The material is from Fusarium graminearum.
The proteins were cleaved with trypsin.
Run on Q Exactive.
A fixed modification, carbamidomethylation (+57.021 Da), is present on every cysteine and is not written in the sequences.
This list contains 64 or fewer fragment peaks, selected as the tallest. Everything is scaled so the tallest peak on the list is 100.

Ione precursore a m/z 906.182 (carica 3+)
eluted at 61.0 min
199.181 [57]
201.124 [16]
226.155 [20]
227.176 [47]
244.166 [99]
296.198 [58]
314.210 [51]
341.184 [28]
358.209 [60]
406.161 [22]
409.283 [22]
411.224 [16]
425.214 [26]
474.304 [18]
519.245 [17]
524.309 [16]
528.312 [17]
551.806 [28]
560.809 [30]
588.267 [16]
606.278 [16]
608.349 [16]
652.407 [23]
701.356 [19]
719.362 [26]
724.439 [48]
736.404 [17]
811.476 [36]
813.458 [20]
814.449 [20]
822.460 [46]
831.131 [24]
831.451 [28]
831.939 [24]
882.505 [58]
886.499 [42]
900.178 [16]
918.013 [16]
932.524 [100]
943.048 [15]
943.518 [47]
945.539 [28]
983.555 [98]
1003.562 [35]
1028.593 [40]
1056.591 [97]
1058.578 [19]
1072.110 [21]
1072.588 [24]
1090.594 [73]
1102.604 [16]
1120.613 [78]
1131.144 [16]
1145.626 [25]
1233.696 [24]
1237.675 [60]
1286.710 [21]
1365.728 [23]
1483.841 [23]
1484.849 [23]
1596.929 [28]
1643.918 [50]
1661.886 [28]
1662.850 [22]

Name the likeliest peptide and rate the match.
LLSLFEELKPDVVIHTASPVAVNPK (confident, 99%)

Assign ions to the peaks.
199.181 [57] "a2"
201.124 [16] "int LS"
226.155 [20] "y2-H2O"
227.176 [47] "b2"
244.166 [99] "y2"
296.198 [58] "b3-H2O"
314.210 [51] "b3"
341.184 [28] "y3-NH3"
358.209 [60] "y3"
406.161 [22] "int FEE"
409.283 [22] "b4-H2O"
411.224 [16] "int PDVV"
425.214 [26] "none"
474.304 [18] "none"
519.245 [17] "int LFEE"
524.309 [16] "int PDVVI"
528.312 [17] "y5"
551.806 [28] "y11-H2O²⁺"
560.809 [30] "y11²⁺"
588.267 [16] "none"
606.278 [16] "none"
608.349 [16] "y12-H2O²⁺"
652.407 [23] "none"
701.356 [19] "none"
719.362 [26] "none"
724.439 [48] "y7"
736.404 [17] "none"
811.476 [36] "y8"
813.458 [20] "y16-H2O²⁺"
814.449 [20] "none"
822.460 [46] "y16²⁺"
831.131 [24] "none"
831.451 [28] "none"
831.939 [24] "none"
882.505 [58] "y9"
886.499 [42] "y17²⁺"
900.178 [16] "precursor-H2O³⁺"
918.013 [16] "b16²⁺"
932.524 [100] "none"
943.048 [15] "y18²⁺"
943.518 [47] "none"
945.539 [28] "b8"
983.555 [98] "y10"
1003.562 [35] "none"
1028.593 [40] "none"
1056.591 [97] "b9-NH3"
1058.578 [19] "none"
1072.110 [21] "none"
1072.588 [24] "none"
1090.594 [73] "none"
1102.604 [16] "y11-H2O"
1120.613 [78] "y11"
1131.144 [16] "none"
1145.626 [25] "y21²⁺"
1233.696 [24] "y12"
1237.675 [60] "none"
1286.710 [21] "none"
1365.728 [23] "none"
1483.841 [23] "b13"
1484.849 [23] "b13 13C"
1596.929 [28] "b14"
1643.918 [50] "y16"
1661.886 [28] "none"
1662.850 [22] "none"

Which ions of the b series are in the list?
b2, b3, b8, b13, b14 and b16.

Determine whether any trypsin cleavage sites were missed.
The peptide contains none.

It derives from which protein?
Sterol-4-alpha-carboxylate 3-dehydrogenase ERG26, decarboxylating (FUG_LOCUS257675, A0A4U9EP75, Gibberella zeae), residues 111 to 135.

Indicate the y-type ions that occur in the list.
y2, y3, y5, y7, y8, y9, y10, y11, y12, y16, y17, y18 and y21.